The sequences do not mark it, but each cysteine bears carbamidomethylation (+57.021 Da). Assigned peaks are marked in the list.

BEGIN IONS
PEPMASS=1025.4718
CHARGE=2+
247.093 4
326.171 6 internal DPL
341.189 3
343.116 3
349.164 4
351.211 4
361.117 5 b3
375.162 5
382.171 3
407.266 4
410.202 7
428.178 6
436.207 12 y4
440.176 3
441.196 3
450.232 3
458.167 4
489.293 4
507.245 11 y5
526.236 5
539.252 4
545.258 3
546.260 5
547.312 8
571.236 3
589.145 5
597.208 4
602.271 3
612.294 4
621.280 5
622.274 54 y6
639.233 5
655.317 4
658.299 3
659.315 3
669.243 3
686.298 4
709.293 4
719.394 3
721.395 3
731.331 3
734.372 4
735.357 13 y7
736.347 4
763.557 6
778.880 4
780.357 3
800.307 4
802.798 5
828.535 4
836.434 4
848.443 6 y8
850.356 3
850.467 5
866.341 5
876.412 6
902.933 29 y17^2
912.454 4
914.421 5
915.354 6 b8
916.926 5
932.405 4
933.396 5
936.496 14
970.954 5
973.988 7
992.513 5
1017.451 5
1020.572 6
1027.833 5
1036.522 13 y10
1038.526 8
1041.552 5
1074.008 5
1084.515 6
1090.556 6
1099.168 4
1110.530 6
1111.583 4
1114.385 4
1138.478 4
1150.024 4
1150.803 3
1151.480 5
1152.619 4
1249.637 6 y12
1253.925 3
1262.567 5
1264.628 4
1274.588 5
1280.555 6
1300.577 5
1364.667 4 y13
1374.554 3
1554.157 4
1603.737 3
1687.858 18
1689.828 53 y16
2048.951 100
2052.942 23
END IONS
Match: NMDPLN(deam)DNVTSLLN(deam)ASSDK [0.98]
PTMs: deamidation on N6 and deamidation on N14
Molecular formula: C83H136N22O36S
Bonds covered: 11 of 18
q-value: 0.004
Protein: Myosin-11 (MYH11, P35749)
Position in protein: 595-613
Protein's organism: Homo sapiens
Measured neutral mass: 2048.929 Da

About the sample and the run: The sample was obtained from Homo sapiens. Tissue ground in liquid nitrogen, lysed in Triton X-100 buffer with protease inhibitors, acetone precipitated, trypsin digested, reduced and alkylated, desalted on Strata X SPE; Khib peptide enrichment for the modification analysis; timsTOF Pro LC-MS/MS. Proteolytic enzyme: trypsin. These spectra were measured on timsTOF Pro. Peaks come from MaxQuant's processed lists, in which most multiply charged fragments are given as 1+.